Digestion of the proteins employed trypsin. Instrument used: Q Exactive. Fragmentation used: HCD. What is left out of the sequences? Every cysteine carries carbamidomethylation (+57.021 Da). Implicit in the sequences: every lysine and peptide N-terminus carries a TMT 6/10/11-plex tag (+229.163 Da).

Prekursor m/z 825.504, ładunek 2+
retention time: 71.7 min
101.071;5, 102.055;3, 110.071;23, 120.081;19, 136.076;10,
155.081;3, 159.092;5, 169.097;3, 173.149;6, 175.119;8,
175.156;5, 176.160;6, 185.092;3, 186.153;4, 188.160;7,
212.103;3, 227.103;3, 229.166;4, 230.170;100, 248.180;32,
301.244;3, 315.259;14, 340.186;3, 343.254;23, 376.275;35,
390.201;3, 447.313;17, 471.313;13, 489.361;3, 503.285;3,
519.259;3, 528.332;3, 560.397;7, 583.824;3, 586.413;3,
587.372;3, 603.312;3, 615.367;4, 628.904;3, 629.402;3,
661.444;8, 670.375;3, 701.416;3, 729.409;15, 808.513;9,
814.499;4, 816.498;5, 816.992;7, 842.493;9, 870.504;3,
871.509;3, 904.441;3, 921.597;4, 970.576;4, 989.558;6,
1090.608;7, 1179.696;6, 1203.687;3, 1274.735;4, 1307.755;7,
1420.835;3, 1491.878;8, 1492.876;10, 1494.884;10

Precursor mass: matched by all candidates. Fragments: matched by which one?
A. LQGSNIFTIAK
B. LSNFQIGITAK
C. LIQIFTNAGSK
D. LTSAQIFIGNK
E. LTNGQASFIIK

Chosen: A (LQGSNIFTIAK).

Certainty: 99%
Peak identities:
101.071	Q immonium
120.081	F immonium
230.170	tag ion
315.259	a_1
343.254	b_1
376.275	y_1
447.313	y_2
471.313	b_2
528.332	b_3
560.397	y_3
587.372	a_4
615.367	b_4
661.444	y_4
701.416	a_5
729.409	b_5
808.513	y_5
814.499	a_6
816.498	prec-H2O^2
816.992	prec-NH3^2
842.493	b_6
921.597	y_6
989.558	b_7
1090.608	b_8
1179.696	y_9
1203.687	b_9
1274.735	b_10
1307.755	y_10